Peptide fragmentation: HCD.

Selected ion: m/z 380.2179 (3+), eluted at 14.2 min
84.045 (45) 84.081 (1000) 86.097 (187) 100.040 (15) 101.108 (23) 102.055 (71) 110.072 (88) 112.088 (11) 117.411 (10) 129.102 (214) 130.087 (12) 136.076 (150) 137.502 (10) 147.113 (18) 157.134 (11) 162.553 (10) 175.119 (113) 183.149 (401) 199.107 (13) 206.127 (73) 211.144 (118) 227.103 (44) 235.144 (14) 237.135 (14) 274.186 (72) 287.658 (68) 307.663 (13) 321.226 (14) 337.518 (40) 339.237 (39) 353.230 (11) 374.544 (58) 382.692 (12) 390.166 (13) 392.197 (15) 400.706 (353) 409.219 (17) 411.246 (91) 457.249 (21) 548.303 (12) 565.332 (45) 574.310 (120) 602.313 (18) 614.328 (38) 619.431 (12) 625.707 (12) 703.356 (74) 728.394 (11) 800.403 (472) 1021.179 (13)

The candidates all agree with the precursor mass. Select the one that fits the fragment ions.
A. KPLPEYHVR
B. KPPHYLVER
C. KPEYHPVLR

A: KPLPEYHVR. Number of matched b and y ions: 13 for A, 2 for B and 2 for C.

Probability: 0.99
Peak labels: E-H2O immonium (84.045), K-NH3 immonium (84.081), L/I immonium (86.097), a1 (101.108), E immonium (102.055), H immonium (110.072), R-NH3 immonium (112.088), Y immonium (136.076), y1 (175.119), internal PL-CO (183.149), internal PE-CO (199.107), y3^2 (206.127), internal PL (211.144), internal PE (227.103), internal HV (237.135), y2 (274.186), y4^2 (287.658), b3-H2O (321.226), y8^3 (337.518), b3 (339.237), parent-NH3^3 (374.544), internal PEY (390.166), y6-NH3^2 (392.197), y6^2 (400.706), y3 (411.246), y7^2 (457.249), b5-NH3 (548.303), b5 (565.332), y4 (574.310), y5 (703.356), b6 (728.394), y6 (800.403)